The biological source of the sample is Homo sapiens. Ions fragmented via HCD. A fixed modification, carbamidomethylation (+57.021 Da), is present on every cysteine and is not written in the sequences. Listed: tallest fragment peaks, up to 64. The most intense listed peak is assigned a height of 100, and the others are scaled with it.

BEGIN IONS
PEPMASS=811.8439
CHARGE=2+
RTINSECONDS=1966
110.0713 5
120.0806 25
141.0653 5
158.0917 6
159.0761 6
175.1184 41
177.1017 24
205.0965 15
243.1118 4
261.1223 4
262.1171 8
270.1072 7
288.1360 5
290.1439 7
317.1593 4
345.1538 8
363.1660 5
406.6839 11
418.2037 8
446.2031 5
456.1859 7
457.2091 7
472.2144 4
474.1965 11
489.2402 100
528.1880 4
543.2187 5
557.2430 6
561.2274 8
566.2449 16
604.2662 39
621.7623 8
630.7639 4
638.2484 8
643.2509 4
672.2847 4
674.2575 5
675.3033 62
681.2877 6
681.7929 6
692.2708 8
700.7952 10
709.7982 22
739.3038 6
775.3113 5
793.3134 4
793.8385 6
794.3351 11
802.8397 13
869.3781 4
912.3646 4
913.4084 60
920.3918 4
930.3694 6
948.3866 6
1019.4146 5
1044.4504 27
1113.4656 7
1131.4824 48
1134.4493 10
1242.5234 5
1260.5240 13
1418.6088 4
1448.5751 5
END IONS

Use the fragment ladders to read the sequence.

The precursor at m/z 811.8439 with charge 2+ has a neutral mass of 1621.673 Da.

Reading from the C-terminal end, the y series starts at water plus a proton (19.018):
y1 175.1184: +156.1006 = R
y2 290.1439: +115.0255 = D
y3 418.2037: +128.0598 = Q
y4 489.2402: +71.0365 = A
y5 604.2662: +115.0260 = D
y6 675.3033: +71.0371 = A
y8 913.4084: +238.1051 = possibly H + T
y9 1044.4504: +131.0420 = M
y10 1131.4824: +87.0320 = S
y11 1260.5240: +129.0416 = E
From the last y ion to the intact peptide (MH+): 362.16 = an unread stretch

Beginning at a proton (1.007), read the b ions from the N-terminus:
b2 205.0965: +204.0892 = possibly F + G
b3 262.1171: +57.0206 = G
b4 363.1660: +101.0489 = T
b(n) 948.3866: +585.2206 = an unread stretch
b(n) 1019.4146: +71.0280 = A
b(n) 1134.4493: +115.0347 = D
b(n) 1448.5751: +314.1258 = possibly Q + W
Step from the last b ion to MH+ less water: 156.09 = R

From these steps alone: <204.0892>GTESM<238.1051>ADAQDR.

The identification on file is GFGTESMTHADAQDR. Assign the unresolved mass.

204.0892: GF, 204.090 by calculation
238.1051: TH, 238.107 by calculation
Calculated mass 1621.679 Da; observed 1621.673 Da.

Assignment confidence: 0.99
Fragment annotation:
- imm. H, 110.0713
- imm. F, 120.0806
- int. GT-H2O, 141.0653
- y1-NH3, 158.0917
- int. GT, 159.0761
- y1, 175.1184
- a2, 177.1017
- b2, 205.0965
- b3, 262.1171
- y2, 290.1439
- b4-H2O, 345.1538
- b4, 363.1660
- y7 2+, 406.6839
- y3, 418.2037
- y8 2+, 457.2091
- y4-NH3, 472.2144
- b5-H2O, 474.1965
- y4, 489.2402
- y10-H2O 2+, 557.2430
- b6-H2O, 561.2274
- y10 2+, 566.2449
- y5, 604.2662
- y11-H2O 2+, 621.7623
- y11 2+, 630.7639
- y12-H2O 2+, 672.2847
- y6, 675.3033
- y12 2+, 681.2877
- y12 2+ isotope, 681.7929
- b7-H2O, 692.2708
- y13-H2O 2+, 700.7952
- y13 2+, 709.7982
- b8-H2O, 793.3134
- precursor-H2O 2+, 802.8397
- y8, 913.4084
- a9, 920.3918
- b9-H2O, 930.3694
- b9, 948.3866
- b10, 1019.4146
- y9, 1044.4504
- y10-H2O, 1113.4656
- y10, 1131.4824
- b11, 1134.4493
- y11-H2O, 1242.5234
- y11, 1260.5240
- b14, 1448.5751